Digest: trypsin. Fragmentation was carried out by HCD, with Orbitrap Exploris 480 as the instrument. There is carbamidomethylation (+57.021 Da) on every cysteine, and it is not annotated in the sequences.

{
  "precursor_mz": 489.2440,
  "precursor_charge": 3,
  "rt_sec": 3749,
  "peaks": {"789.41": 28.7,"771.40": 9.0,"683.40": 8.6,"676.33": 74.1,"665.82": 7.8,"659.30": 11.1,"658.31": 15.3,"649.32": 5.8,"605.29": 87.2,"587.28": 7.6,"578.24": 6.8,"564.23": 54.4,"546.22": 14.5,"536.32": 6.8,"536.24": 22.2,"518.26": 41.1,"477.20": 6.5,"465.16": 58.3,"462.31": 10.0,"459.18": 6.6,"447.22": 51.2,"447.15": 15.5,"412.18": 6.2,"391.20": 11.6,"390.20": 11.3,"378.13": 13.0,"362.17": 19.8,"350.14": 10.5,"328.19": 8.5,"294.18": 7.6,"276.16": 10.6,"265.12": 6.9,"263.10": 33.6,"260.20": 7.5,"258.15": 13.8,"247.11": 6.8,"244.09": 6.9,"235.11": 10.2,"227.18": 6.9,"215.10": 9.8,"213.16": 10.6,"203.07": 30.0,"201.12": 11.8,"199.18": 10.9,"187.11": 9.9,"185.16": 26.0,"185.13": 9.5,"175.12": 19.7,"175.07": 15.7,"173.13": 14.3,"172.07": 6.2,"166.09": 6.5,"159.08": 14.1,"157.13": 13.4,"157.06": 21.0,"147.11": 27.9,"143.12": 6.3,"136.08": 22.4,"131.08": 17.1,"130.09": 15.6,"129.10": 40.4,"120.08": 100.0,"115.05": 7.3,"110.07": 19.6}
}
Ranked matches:
- SDFDVILASAGNEK	99%
Modifications: none | Mass error: +0.4 ppm | Bonds covered: 12 of 13 | Measured neutral mass: 1464.710 Da
Ions assigned: {"120.08": "immonium F", "129.10": "y1-H2O", "130.09": "y1-NH3", "131.08": "int AS-CO", "147.11": "y1", "157.13": "int LA-CO", "159.08": "int AS", "172.07": "int GN", "175.07": "a2", "185.13": "int LA", "185.16": "int VI-CO", "187.11": "int DV-CO", "199.18": "int IL-CO", "203.07": "b2", "213.16": "int VI", "215.10": "int DV", "227.18": "int IL", "235.11": "int DF-CO", "244.09": "int NE", "258.15": "y2-H2O", "263.10": "int DF", "276.16": "y2", "328.19": "int DVI", "350.14": "b3", "362.17": "int FDV", "378.13": "int DFD", "390.20": "y3", "447.15": "b4-H2O", "447.22": "y4", "465.16": "b4", "477.20": "int DFDV", "518.26": "y5", "536.24": "a5", "546.22": "b5-H2O", "564.23": "b5", "587.28": "y6-H2O", "605.29": "y6", "658.31": "y7-H2O", "659.30": "b6-H2O", "676.33": "y7", "771.40": "y8-H2O", "789.41": "y8"}